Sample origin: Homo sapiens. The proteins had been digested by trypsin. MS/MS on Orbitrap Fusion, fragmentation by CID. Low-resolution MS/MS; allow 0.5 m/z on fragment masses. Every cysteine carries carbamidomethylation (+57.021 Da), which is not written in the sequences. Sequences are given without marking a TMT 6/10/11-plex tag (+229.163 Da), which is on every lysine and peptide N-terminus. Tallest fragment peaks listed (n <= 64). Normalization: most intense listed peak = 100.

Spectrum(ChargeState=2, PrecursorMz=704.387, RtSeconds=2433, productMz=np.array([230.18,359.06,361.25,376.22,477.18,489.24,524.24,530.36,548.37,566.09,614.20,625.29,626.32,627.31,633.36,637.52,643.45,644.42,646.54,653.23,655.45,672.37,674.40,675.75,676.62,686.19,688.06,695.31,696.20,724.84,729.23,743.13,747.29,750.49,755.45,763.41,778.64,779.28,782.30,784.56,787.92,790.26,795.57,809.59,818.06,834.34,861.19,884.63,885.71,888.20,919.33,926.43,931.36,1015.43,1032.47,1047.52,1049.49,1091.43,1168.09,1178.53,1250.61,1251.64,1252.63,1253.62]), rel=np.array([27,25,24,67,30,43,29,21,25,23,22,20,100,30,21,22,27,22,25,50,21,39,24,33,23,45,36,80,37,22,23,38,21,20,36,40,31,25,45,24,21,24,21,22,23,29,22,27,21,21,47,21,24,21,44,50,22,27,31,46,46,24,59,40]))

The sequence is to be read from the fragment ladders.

The uncharged mass of the precursor at m/z 704.387 (2+) is 1406.759 Da.

y series | from C-terminus | start H2O + H+ (19.018):
y1 376.22: +357.20 = K(+229.16)
y2 489.24: +113.02 = L/I
y3 626.32: +137.08 = H
y4 755.45: +129.13 = E
y6 1047.52: +292.07 = a gap consistent with E + Y
Gap from the last y ion to MH+: 360.25 = M with the terminal +229.16

b ions, from the N-terminus, starting at a proton (1.007):
b1 361.25: +360.24 = M with the terminal +229.16
b2 524.24: +162.99 = Y
b3 653.23: +128.99 = E
b4 782.30: +129.07 = E
b5 919.33: +137.03 = H
b6 1032.47: +113.14 = L/I
End of the b ladder to MH+ - H2O: 357.29 = K(+229.16)

Peptide match MYEEHLK; calc. mass 1406.763 Da. Note that the steps do not separate L from I.

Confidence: 0.99
Fragment ions:
- b1, 361.25
- y1, 376.22
- y2, 489.24
- b2, 524.24
- a3, 625.29
- y3, 626.32
- y3 M+1, 627.31
- b3, 653.23
- p-H2O²⁺, 695.31
- y4, 755.45
- b4, 782.30
- b5, 919.33
- b6, 1032.47
- y6, 1047.52